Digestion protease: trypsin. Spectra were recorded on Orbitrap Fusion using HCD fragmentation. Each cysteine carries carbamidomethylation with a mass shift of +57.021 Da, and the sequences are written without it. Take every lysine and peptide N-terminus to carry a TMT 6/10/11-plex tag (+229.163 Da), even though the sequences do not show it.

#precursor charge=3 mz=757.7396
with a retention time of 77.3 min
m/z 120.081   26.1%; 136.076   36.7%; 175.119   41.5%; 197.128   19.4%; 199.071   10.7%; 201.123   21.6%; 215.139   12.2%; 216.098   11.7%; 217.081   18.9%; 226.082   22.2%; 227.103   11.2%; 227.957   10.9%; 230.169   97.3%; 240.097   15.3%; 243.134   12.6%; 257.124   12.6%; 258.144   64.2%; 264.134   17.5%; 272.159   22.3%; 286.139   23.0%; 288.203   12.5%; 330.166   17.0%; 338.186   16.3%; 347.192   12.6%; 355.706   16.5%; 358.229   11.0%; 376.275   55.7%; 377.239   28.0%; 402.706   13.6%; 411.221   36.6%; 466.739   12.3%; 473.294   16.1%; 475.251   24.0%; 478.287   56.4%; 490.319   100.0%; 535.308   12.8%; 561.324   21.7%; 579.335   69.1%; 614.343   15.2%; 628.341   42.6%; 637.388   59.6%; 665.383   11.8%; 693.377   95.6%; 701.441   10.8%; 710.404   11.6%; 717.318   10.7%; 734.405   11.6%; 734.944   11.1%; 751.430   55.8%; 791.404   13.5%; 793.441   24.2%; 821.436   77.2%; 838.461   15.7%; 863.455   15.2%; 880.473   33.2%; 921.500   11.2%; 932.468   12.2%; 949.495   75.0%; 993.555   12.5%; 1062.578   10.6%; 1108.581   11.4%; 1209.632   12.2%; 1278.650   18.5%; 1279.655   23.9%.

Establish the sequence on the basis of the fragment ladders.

Precursor (3+) at m/z 757.7396: neutral mass 2270.197 Da.

Start at 19.018 (water plus a proton) and follow the y series from the C-terminus:
y1 376.275: +357.257 = K(+229.16)
y2 490.319: +114.044 = N
y3 637.388: +147.069 = F
y4 751.430: +114.042 = N
y5 880.473: +129.043 = E
y6 993.555: +113.082 = L/I
y7 1108.581: +115.026 = D
y8 1209.632: +101.051 = T
Going from the last y ion to the whole peptide (MH+): 1061.57 = a gap of unknown composition

From the N-terminus, the b series, with one proton (1.007) as its origin:
b1 377.239: +376.232 = F with the terminal +229.16
b2 478.287: +101.048 = T
b3 579.335: +101.048 = T
b4 693.377: +114.042 = N
b5 821.436: +128.059 = Q
b6 949.495: +128.059 = Q
b7 1062.578: +113.083 = L/I
b9 1278.650: +216.072 = tentatively D + T, or E + S, order unknown

Spectrum assigned to FTTNQQLTDLENFNK (calc. 2270.195 Da). Telling L from I takes more than these masses.

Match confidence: 0.99
Peak annotations:
120.081,imm(F)
197.128,LT-H2O internal
199.071,TD-H2O internal
215.139,LT internal
216.098,TN internal
217.081,TD internal
230.169,intact tag
243.134,LE internal
257.124,QQ internal
330.166,LTD internal
376.275,y1
377.239,b1
473.294,y2-NH3
478.287,b2
490.319,y2
561.324,b3-H2O
579.335,b3
637.388,y3
665.383,a4
693.377,b4
734.405,y4-NH3
751.430,y4
793.441,a5
821.436,b5
880.473,y5
921.500,a6
932.468,b6-NH3
949.495,b6
993.555,y6
1062.578,b7
1108.581,y7
1209.632,y8
1278.650,b9
1279.655,b9+i